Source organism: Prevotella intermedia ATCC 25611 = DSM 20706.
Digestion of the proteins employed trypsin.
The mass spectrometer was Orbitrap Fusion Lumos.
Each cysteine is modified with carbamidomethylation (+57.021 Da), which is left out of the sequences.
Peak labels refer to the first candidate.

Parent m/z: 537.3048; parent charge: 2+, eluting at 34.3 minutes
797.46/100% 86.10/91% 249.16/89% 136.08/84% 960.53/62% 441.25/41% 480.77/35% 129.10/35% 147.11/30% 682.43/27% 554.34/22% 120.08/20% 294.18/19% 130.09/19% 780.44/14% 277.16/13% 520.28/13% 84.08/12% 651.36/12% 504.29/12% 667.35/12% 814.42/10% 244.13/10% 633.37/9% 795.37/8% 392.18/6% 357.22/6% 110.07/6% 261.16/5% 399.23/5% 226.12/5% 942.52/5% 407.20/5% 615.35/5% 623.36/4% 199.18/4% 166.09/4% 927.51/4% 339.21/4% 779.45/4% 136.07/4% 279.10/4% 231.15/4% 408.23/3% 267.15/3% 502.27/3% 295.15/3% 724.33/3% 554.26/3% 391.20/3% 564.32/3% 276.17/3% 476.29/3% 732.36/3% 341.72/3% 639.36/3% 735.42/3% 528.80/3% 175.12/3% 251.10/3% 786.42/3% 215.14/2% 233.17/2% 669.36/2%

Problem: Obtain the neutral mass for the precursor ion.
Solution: 1072.595 Da, obtained as 2 × (m/z − 1.00728).

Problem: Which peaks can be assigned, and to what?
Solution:
m/z 147.11: y1 +K
m/z 294.18: y2 +F
m/z 441.25: y3 +F
m/z 554.34: y4 +I
m/z 682.43: y5 +K
m/z 341.72: y5^2+
m/z 797.46: y6 +D
m/z 399.23: y6^2+
m/z 960.53: y7 +Y
m/z 480.77: y7^2+
m/z 277.16: b2 +LY
m/z 392.18: b3 +D
m/z 520.28: b4 +K
m/z 633.37: b5 +I
m/z 780.44: b6 +F
m/z 927.51: b7 +F
m/z 129.10: y1-H2O
m/z 130.09: y1-NH3
m/z 276.17: y2-H2O
m/z 779.45: y6-H2O
m/z 942.52: y7-H2O
m/z 502.27: b4-H2O
m/z 615.35: b5-H2O
m/z 249.16: a2
m/z 528.80: parent-NH3^2+
m/z 233.17: int IF-CO
m/z 244.13: int DK
m/z 251.10: int YD-CO
m/z 261.16: int IF
m/z 267.15: int FF-CO
m/z 279.10: int YD
m/z 295.15: int FF
m/z 357.22: int DKI
m/z 407.20: int YDK
m/z 408.23: int IFF
m/z 504.29: int DKIF
m/z 84.08: immonium K-NH3
m/z 86.10: immonium L/I
m/z 120.08: immonium F
m/z 136.08: immonium Y

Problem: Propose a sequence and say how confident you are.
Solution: LYDKIFFK (confident)

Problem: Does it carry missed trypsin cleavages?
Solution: The chain stayed uncut after K4, which makes 1.

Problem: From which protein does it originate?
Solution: Phospholipase (CTM46_00835, A0A2D3LHN2), residues 154 to 161; number of other genes with the same peptide: 13.